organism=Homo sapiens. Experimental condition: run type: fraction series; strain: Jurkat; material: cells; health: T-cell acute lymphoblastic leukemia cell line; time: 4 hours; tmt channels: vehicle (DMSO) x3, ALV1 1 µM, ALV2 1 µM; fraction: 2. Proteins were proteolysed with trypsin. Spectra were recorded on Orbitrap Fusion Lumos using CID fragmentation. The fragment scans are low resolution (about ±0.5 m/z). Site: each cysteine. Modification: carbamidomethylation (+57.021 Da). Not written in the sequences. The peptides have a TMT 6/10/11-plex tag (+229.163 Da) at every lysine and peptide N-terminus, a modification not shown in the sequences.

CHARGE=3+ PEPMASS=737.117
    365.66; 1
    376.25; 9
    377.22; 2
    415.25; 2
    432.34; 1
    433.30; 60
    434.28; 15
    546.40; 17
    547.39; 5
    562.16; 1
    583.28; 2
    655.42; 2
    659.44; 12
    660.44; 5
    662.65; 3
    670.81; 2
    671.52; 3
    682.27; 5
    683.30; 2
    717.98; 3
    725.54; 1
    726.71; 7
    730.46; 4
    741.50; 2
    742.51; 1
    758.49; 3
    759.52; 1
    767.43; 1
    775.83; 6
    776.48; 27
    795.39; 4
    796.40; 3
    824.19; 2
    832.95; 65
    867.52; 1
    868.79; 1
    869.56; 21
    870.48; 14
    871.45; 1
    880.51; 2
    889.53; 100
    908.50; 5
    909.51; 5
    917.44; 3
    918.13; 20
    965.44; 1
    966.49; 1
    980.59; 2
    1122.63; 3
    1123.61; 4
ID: PLSTLQPGVNSGAVILGK [0.99]
Modifications: only the fixed ones | Monoisotopic mass: 2208.3247 Da | Explained intensity: 50% | Backbone bonds with an ion: 6 of 17 | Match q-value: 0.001 | From protein: Tetratricopeptide repeat protein 5 (TTC5, Q8N0Z6)
Peak assignments:
mz,ion
376.25,y1
433.30,y2
546.40,y3
659.44,y4
758.49,y5
1122.63,b9
775.83,b14(2+)
832.95,b15(2+)
917.44,b17(2+)
908.50,b17-18(2+)
869.56,b6 or y7-17
377.22,y1 13C
434.28,y2 13C
547.39,y3 13C
660.44,y4 13C
759.52,y5 13C